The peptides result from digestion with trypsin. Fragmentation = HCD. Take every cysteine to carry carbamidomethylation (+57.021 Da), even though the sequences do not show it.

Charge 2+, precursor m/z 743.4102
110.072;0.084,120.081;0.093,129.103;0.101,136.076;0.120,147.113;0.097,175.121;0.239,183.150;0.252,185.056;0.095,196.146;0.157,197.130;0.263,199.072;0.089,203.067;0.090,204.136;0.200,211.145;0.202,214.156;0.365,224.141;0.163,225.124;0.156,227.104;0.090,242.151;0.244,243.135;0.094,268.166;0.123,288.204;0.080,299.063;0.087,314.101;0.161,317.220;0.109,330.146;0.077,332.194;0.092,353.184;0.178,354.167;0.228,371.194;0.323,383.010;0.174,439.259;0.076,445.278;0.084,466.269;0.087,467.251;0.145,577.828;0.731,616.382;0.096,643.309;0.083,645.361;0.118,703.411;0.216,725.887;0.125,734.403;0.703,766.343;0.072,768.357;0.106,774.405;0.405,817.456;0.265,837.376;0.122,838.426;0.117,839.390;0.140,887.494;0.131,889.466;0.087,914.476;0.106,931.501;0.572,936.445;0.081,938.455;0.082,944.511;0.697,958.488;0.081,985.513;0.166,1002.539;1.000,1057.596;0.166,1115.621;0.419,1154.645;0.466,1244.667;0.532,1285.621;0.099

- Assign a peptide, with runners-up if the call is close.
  {"QLEIANNSSQILR": 0.99}

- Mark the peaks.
  175.121 is y1, 214.156 is a2, 224.141 is b2-H2O, 225.124 is b2-NH3, 242.151 is b2, 243.135 is int(LE), 288.204 is y2, 353.184 is b3-H2O, 354.167 is b3-NH3, 371.194 is b3, 466.269 is b4-H2O, 467.251 is b4-NH3, 616.382 is y5, 703.411 is y6, 734.403 is prec-H2O²⁺, 817.456 is y7, 914.476 is y8-NH3, 931.501 is y8, 985.513 is y9-NH3, 1002.539 is y9, 1115.621 is y10, 1244.667 is y11
Apparently also in the isolation window: DSEPLGIEEAQIGK (2+, m/z 743.38): 147.113 is y1, 203.067 is b2, 204.136 is y2, 317.220 is y3, 445.278 is y4, 645.361 is y6, 774.405 is y7, 887.494 is y8, 944.511 is y9, 1057.596 is y10, 1154.645 is y11